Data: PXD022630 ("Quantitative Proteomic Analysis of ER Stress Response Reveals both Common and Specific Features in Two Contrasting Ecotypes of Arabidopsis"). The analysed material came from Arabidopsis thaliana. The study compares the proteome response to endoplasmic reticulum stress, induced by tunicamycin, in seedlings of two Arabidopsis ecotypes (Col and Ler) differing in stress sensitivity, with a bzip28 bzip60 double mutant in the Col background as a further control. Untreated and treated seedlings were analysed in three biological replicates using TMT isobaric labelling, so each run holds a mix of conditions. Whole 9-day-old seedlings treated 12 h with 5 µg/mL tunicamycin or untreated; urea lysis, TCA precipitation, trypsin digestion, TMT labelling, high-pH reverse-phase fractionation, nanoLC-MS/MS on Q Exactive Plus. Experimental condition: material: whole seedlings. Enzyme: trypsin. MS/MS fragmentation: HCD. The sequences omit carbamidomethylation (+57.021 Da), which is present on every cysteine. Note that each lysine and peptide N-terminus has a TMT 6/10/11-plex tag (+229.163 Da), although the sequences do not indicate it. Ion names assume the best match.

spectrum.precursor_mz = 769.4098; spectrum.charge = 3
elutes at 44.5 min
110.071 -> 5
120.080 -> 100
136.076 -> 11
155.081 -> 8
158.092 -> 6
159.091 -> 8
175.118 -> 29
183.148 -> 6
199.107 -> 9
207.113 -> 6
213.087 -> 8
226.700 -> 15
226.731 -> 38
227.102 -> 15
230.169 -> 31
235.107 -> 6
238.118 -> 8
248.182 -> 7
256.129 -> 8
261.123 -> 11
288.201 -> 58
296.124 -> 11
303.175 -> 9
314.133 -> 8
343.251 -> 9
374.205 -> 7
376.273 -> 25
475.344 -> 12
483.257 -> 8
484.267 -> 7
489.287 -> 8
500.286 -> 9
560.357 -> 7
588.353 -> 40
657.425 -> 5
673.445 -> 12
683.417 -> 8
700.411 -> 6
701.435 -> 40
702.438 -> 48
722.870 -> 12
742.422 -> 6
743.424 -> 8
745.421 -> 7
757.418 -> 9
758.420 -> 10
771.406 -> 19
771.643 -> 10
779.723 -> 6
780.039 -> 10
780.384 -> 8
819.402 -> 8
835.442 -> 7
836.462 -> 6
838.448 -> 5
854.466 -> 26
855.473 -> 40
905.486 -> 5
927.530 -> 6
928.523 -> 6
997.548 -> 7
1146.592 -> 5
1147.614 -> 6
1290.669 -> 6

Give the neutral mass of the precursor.
M = (m/z − 1.00728) × 3 = 2305.208 Da.

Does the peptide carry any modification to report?
Negative.

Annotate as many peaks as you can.
175.118 y1
288.201 y2
500.286 y4
757.418 y7
854.466 y8
343.251 b1
588.353 b4
701.435 b5
927.530 b7
158.092 y1-17
483.257 y4-17
836.462 y8-18
683.417 b5-18
560.357 a4
673.445 a5
238.118 internal PGT-18
256.129 internal PGT
296.124 internal PES-18
314.133 internal PES
120.080 imm(F)
230.169 whole tag
928.523 b7 13C

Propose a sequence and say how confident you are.
LTGSIPESFGSFPGTVPDLR
Probability: 99%

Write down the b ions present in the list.
b1, b4, b5 and b7.